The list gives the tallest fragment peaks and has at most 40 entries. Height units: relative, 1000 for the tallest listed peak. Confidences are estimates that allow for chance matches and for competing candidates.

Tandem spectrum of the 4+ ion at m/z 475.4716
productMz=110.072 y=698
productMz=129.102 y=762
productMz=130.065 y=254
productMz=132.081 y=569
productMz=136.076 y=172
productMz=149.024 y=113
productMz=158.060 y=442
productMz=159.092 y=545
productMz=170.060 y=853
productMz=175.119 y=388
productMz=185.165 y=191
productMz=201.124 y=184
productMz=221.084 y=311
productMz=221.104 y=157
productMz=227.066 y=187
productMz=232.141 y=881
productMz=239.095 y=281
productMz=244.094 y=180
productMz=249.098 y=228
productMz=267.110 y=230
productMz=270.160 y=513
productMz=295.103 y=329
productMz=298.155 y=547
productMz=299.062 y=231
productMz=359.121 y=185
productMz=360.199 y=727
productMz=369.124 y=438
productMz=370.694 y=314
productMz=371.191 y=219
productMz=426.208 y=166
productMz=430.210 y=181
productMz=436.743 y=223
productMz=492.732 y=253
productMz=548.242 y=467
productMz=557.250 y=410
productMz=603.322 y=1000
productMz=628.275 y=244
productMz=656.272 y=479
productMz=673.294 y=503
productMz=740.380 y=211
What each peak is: 175.119 y1, 232.141 y2, 360.199 y3, 603.322 y5, 740.380 y6, 370.694 y6(2+), 492.732 y8(2+), 557.250 y9(2+), 430.210 b3, 673.294 b5, 426.208 y7-H2O(2+), 548.242 y9-H2O(2+), 298.155 b2-NH3, 656.272 b5-NH3, 244.094 int DQ, 249.098 int EH-H2O, 267.110 int EH, 359.121 int DQD, 110.072 imm. H, 159.092 imm. W
Candidates, best first:
- WKDQDIEDEHKN(+0.98)QGR, probable
- WKDQDIEDEHKNQ(+0.98)GR, unlikely
Localization is not certain.
Modified residues: deamidation on N12
Monoisotopic mass: 1897.8555 Da
Explained intensity: 56%
Order not shown by the fragments: W1-D3, Q4-D5, D8-E9, K11-N12

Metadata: The sample is from Homo sapiens. The sample was digested using trypsin. Fragmentation type: HCD.